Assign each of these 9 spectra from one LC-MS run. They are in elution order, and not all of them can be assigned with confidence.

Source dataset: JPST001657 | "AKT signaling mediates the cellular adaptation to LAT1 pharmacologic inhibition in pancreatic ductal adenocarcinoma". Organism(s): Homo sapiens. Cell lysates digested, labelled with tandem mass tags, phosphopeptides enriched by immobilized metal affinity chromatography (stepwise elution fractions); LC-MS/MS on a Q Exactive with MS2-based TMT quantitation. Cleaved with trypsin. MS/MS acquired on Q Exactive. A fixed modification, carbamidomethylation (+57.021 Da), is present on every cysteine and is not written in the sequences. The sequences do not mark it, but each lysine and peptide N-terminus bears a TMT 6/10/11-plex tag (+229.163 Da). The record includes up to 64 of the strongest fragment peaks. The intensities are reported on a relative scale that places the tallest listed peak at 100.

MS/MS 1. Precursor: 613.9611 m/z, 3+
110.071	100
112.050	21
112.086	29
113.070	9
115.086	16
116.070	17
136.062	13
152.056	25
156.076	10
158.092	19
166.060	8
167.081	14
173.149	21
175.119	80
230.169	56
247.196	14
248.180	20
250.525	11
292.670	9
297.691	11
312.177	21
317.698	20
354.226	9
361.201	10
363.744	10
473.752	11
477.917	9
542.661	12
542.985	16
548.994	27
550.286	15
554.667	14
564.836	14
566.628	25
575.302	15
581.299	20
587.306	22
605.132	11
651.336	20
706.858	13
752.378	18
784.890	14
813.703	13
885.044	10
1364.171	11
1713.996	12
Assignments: 175.119 = y1; 312.177 = y2; 550.286 = y4; 651.336 = y5; 752.378 = y6; 317.698 = b3^2; 158.092 = y1-17; 581.299 = p-98^3; 110.071 = imm H; 112.086 = imm R-17; 230.169 = cleaved tag
Putative IDs: {"FTRT(ph)SGETTHTHR": 0.55, "FTRTS(ph)GETTHTHR": 0.30, "FT(ph)RTSGETTHTHR": 0.10}

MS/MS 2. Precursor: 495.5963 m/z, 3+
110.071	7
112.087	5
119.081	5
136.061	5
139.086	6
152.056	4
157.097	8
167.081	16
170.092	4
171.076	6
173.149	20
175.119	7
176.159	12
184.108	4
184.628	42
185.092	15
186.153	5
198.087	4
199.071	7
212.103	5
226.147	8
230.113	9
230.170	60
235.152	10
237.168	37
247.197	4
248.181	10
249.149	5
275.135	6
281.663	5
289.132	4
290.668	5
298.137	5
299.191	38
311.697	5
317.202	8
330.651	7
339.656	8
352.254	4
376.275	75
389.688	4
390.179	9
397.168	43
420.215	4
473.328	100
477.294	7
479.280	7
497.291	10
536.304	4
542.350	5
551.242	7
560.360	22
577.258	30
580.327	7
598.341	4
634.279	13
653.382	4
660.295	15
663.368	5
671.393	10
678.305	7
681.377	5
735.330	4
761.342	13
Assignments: 376.275 = y1; 473.328 = y2; 237.168 = y2^2; 560.360 = y3; 397.168 = b1; 542.350 = y3-18; 671.393 = y4-17; 497.291 = b3-98; 577.258 = b3-18; 598.341 = b4-98; 678.305 = b4-18; 157.097 = internal-SP-28; 167.081 = internal-SP-18; 185.092 = internal-SP; 212.103 = internal-TQ-18; 230.113 = internal-TQ; 230.170 = cleaved tag
Putative IDs: {"S(ph)PTTTQSPK": 0.99}
Modifications: phosphorylation on S1
Order taken from the database: P2-Q6

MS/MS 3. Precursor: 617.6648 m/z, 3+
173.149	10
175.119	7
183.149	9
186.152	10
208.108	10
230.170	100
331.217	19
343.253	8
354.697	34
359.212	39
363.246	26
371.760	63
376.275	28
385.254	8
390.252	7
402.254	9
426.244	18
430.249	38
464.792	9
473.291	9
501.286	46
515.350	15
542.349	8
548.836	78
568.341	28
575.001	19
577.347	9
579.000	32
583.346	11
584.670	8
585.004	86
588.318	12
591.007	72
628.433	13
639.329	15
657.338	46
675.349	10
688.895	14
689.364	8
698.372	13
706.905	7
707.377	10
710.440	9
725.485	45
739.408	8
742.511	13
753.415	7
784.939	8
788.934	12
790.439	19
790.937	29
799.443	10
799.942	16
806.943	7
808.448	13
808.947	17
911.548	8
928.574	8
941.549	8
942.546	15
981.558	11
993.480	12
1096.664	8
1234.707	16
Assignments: 376.275 = y1; 742.511 = y4; 371.760 = y4^2; 928.574 = y6; 464.792 = y6^2; 1096.664 = y8; 548.836 = y8^2; 359.212 = b1; 430.249 = b2; 501.286 = b3; 588.318 = b4; 515.350 = y2-17; 628.433 = y3-17; 725.485 = y4-17; 363.246 = y4-17^2; 911.548 = y6-17; 583.346 = y9-98^2; 657.338 = b5-98; 689.364 = b12-98^2; 331.217 = a1; 402.254 = a2; 473.291 = a3; 585.004 = p-98^3; 230.170 = cleaved tag
Putative IDs: {"EAASS(ph)PAGEPLRK": 0.99}
Modifications: phosphorylation on S5
Order taken from the database: P6-A7, G8-E9, P10-R12

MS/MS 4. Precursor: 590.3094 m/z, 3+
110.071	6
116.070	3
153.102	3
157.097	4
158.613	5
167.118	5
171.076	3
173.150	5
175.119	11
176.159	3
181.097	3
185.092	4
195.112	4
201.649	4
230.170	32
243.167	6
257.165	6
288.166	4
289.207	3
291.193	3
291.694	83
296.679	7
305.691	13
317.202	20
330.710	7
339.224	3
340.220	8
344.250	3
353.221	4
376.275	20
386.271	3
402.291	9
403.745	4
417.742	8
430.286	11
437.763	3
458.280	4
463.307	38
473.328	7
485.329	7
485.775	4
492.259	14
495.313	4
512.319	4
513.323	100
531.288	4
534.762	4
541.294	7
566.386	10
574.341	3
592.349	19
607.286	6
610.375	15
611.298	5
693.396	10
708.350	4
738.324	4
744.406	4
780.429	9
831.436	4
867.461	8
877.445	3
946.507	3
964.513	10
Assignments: 376.275 = y1; 463.307 = y2; 592.349 = y3; 296.679 = y3^2; 693.396 = y4; 780.429 = y5; 867.461 = y6; 964.513 = y7; 531.288 = y8^2; 317.202 = b1; 430.286 = b2; 611.298 = b3; 708.350 = b4; 574.341 = y3-18; 288.166 = y3-17^2; 946.507 = y7-18; 513.323 = b3-98; 610.375 = b4-98; 289.207 = a1; 402.291 = a2; 157.097 = internal-PS-28; 167.118 = internal-PP-28; 185.092 = internal-PS; 195.112 = internal-PP; 230.170 = cleaved tag
Putative IDs: {"SLT(ph)PPPSSTESK": 0.99}
Modifications: phosphorylation on T3
Order taken from the database: none

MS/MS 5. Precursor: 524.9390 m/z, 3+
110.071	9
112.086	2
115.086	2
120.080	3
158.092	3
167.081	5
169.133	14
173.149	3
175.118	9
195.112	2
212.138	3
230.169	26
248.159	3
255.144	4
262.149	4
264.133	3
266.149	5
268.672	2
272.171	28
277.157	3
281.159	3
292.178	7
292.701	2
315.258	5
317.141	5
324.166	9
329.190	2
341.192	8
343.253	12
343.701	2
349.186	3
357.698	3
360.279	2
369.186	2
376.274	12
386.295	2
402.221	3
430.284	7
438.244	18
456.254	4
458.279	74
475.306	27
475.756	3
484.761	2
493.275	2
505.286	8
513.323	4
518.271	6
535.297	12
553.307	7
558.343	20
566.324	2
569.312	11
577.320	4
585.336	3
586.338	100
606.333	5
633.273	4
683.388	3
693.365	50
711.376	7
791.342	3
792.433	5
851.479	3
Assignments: 175.118 = y1; 272.171 = y2; 633.273 = y5; 317.141 = y5^2; 791.342 = y7; 343.253 = b1; 458.279 = b2; 586.338 = b3; 683.388 = b4; 158.092 = y1-17; 255.144 = y2-17; 341.192 = y3-98; 438.244 = y4-98; 535.297 = y5-98; 606.333 = y6-98; 693.365 = y7-98; 792.433 = y8-98; 569.312 = b3-17; 851.479 = b6-18; 315.258 = a1; 430.284 = a2; 558.343 = a3; 195.112 = internal-PP; 266.149 = internal-APP; 112.086 = imm R-17; 230.169 = cleaved tag
Putative IDs: {"LDQPVSAPPS(ph)PR": 0.98}
Modifications: phosphorylation on S10
Order taken from the database: S6-A7, P8-S10

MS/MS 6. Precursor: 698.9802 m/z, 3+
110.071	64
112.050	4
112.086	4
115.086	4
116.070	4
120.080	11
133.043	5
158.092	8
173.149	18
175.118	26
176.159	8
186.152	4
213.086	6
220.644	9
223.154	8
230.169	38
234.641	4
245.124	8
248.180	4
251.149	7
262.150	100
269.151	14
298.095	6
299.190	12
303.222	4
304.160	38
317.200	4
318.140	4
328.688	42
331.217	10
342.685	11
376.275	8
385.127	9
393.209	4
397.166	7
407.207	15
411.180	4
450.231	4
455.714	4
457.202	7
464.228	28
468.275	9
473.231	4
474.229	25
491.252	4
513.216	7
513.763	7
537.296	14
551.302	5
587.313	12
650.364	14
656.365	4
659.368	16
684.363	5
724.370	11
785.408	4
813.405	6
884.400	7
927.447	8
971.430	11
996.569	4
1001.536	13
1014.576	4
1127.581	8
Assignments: 175.118 = y1; 262.150 = y2; 474.229 = y4; 587.313 = y5; 724.370 = y6; 884.400 = y7; 971.430 = y8; 331.217 = b1; 468.275 = b2; 234.641 = b2^2; 318.140 = b3^2; 513.216 = b6^2; 158.092 = y1-17; 245.124 = y2-17; 457.202 = y4-17; 537.296 = b3-98; 269.151 = b3-98^2; 684.363 = b4-98; 342.685 = b4-98^2; 813.405 = b5-98; 407.207 = b5-98^2; 927.447 = b6-98; 464.228 = b6-98^2; 513.763 = b7-98^2; 303.222 = a1; 213.086 = internal-PD; 223.154 = internal-HL-28; 251.149 = internal-HL; 298.095 = internal-CH; 385.127 = internal-SCH; 411.180 = internal-CHL; 110.071 = imm H; 112.086 = imm R-17; 120.080 = imm F; 133.043 = imm C(cam); 230.169 = cleaved tag
Putative IDs: {"THS(ph)FENVSCHLPDSR": 0.98}
Modifications: phosphorylation on S3
Order taken from the database: F4-N6, P12-D13

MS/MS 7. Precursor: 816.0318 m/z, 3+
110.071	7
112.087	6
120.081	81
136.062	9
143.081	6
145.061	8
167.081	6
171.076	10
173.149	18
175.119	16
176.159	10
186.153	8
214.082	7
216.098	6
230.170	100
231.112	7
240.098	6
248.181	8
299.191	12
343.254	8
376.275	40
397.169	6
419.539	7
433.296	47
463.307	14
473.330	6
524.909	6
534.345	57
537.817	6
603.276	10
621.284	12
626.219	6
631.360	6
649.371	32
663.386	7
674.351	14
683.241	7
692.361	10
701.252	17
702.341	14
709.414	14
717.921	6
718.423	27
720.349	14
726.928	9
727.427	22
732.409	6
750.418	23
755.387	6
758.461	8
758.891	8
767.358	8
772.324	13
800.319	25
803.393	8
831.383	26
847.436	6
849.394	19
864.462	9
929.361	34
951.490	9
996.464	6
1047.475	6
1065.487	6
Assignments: 376.275 = y1; 433.296 = y2; 534.345 = y3; 649.371 = y4; 750.418 = y5; 864.462 = y6; 951.490 = y7; 397.169 = b1; 701.252 = b4; 800.319 = b5; 929.361 = b6; 631.360 = y4-18; 732.409 = y5-18; 847.436 = y6-17; 626.219 = b3-18; 603.276 = b4-98; 683.241 = b4-18; 702.341 = b5-98; 831.383 = b6-98; 1065.487 = b8-98; 772.324 = a5; 145.061 = internal-SG; 216.098 = internal-NT; 120.081 = imm F; 230.170 = cleaved tag
Putative IDs: {"S(ph)CSGVEFSTSGSSNTDTGK": 0.98}
Modifications: phosphorylation on S1
Order taken from the database: C2-G4, F7-S12

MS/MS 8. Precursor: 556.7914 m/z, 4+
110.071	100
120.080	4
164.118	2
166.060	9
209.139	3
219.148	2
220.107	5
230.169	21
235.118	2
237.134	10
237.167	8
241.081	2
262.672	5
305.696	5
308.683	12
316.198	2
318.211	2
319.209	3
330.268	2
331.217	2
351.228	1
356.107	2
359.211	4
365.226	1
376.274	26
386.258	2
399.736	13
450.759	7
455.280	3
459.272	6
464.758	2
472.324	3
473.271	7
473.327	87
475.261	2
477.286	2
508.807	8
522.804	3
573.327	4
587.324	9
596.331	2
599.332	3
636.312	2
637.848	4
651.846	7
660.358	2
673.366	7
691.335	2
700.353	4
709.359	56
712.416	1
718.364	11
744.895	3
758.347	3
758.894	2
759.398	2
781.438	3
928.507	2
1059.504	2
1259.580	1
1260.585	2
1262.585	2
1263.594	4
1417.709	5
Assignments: 376.274 = y1; 473.327 = y2; 237.167 = y2^2; 305.696 = y3^2; 359.211 = b1; 308.683 = b3^2; 365.226 = b4^2; 636.312 = b8^2; 758.347 = b10^2; 599.332 = b3-17; 712.416 = b4-17; 399.736 = b5-98^2; 473.271 = b6-98^2; 522.804 = b7-98^2; 587.324 = b8-98^2; 651.846 = b9-98^2; 1417.709 = b10-98; 709.359 = b10-98^2; 758.894 = b11-98^2; 331.217 = a1; 209.139 = internal-VH-28; 235.118 = internal-HP; 237.134 = internal-VH; 110.071 = imm H; 120.080 = imm F; 230.169 = cleaved tag; 759.398 = b11-98^2+i
Putative IDs: {"ETRIS(ph)FVEEDVHPK": 0.99}
Modifications: phosphorylation on S5
Order taken from the database: T2-R3, S5-E8, E9-D10

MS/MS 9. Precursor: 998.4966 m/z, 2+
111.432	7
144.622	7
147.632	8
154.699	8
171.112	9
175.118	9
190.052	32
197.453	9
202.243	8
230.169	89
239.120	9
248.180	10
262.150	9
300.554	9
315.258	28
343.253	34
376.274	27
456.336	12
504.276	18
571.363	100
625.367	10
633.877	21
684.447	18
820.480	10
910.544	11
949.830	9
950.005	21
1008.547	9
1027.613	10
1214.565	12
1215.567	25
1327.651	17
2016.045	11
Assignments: 262.150 = y2; 504.276 = y4; 343.253 = b1; 456.336 = b2; 571.363 = b3; 684.447 = b4; 1214.565 = y12-98; 1327.651 = y13-98; 315.258 = a1; 230.169 = cleaved tag
Putative IDs: {"LLDLPAAAS(ph)SEDIERS": 0.50, "LLDLPAAASS(ph)EDIERS": 0.40}